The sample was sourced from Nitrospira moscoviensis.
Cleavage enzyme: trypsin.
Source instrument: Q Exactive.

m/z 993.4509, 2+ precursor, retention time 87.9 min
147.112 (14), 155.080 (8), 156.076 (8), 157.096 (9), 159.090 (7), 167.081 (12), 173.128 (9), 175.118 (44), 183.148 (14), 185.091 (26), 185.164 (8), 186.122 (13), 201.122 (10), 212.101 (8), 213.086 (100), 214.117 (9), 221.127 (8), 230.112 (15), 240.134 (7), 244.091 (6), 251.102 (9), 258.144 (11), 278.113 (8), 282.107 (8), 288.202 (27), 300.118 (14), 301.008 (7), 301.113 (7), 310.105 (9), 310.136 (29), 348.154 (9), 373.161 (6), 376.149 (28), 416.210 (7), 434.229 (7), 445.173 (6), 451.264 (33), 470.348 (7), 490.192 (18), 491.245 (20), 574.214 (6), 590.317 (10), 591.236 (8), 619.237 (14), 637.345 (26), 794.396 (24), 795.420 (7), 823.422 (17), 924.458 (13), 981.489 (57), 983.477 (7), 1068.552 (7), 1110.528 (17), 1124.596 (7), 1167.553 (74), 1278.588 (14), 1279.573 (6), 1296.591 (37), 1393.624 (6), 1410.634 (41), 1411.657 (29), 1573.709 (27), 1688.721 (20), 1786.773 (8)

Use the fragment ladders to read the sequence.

The precursor ion (m/z 993.4509, charge 2+) has a neutral mass of 1984.887 Da.

Start at 19.018 (water plus a proton) and follow the y series from the C-terminus:
y1 175.118: +156.100 = R
y2 288.202: +113.084 = L/I
y3 451.264: +163.062 = Y
y4 637.345: +186.081 = W
y5 823.422: +186.077 = W
y6 924.458: +101.036 = T
y7 981.489: +57.031 = G
y8 1110.528: +129.039 = E
y9 1167.553: +57.025 = G
y10 1296.591: +129.038 = E
y11 1410.634: +114.043 = N
y12 1573.709: +163.075 = Y
y13 1688.721: +115.012 = D
Gap from the last y ion to MH+: 297.17 = an unresolved gap

The steps fix <297.17>DYNEGEGTWWYLR, where a mass stands for residues that they leave open. L is written for L/I.

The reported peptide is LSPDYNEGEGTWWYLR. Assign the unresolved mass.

LSP accounts for the 297.17 gap (calc. 297.169).
Its calculated mass is 1984.896 Da, and the precursor gives 1984.887.

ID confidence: 99%
Assignments:
157.096 internal-SP-CO
159.090 immonium W
167.081 internal-SP-H2O
173.128 a2
175.118 y1
185.091 internal-SP
201.122 b2
213.086 internal-PD
244.091 internal-NE
278.113 internal-YN
282.107 internal-SPD-H2O
288.202 y2
300.118 internal-SPD
301.113 internal-NEG
373.161 internal-WW
376.149 internal-PDY
451.264 y3
490.192 internal-PDYN
619.237 internal-PDYNE
637.345 y4
823.422 y5
924.458 y6
981.489 y7
1110.528 y8
1167.553 y9
1278.588 y10-H2O
1279.573 y10-NH3
1296.591 y10
1393.624 y11-NH3
1410.634 y11
1573.709 y12
1688.721 y13